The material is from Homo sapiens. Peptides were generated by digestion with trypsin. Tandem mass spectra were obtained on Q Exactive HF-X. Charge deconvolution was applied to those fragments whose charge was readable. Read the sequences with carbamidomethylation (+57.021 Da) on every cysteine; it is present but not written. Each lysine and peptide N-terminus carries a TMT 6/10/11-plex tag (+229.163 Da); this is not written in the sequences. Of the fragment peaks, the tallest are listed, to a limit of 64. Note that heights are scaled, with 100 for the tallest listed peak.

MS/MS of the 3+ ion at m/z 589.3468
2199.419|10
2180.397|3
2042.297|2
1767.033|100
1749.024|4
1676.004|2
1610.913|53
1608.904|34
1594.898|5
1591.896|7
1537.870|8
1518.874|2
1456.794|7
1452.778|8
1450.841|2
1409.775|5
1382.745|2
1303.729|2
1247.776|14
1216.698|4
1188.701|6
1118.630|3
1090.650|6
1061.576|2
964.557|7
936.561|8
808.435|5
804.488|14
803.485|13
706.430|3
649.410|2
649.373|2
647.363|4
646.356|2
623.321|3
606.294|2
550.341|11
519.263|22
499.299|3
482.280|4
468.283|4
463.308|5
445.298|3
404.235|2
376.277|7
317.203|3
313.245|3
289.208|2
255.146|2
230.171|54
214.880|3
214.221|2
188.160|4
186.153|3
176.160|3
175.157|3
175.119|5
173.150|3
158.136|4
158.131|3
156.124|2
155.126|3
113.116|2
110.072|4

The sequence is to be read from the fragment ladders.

The neutral mass calculated from the precursor m/z 589.3468 and charge 3+ is 1765.019 Da.

The y series goes from the C-terminus, and its starting value is water plus a proton (19.018):
y1 376.277: +357.259 = K(+229.16)
y2 463.308: +87.031 = S
y3 550.341: +87.033 = S
y4 649.410: +99.069 = V
y5 706.430: +57.020 = G
y6 803.485: +97.055 = P
y8 1247.776: +444.291 = possibly K(+229.16) + S
Final y -> MH+: 518.25 = possibly C(+57.02) + E, after taking off the terminal +229.16

Stepping through the b ions from the N-terminus, beginning from a proton (1.007):
b1 317.203: +316.196 = S with the terminal +229.16
b2 404.235: +87.032 = S
b3 519.263: +115.028 = D
b4 606.294: +87.031 = S
b(n) 1216.698: +610.404 = residues left unassigned
b(n) 1303.729: +87.031 = S
From the last b ion up to MH+ less water: 444.29 = possibly K(+229.16) + S

Across the two ladders, b 606.294 to the complement of y 803.485: 357.25 = K(+229.16)

The sequence assigned to this spectrum is SSDSKPGVSSK, and its computed mass is 1765.019 Da.

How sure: secure, 99%
Fragment assignments: 230.171 whole tag, 289.208 a1, 317.203 b1, 376.277 y1, 404.235 b2, 445.298 y2-H2O, 463.308 y2, 482.280 b5^2, 519.263 b3, 550.341 y3, 606.294 b4, 649.410 y4, 706.430 y5, 803.485 y6, 1188.701 a8, 1216.698 b8, 1247.776 y8, 1303.729 b9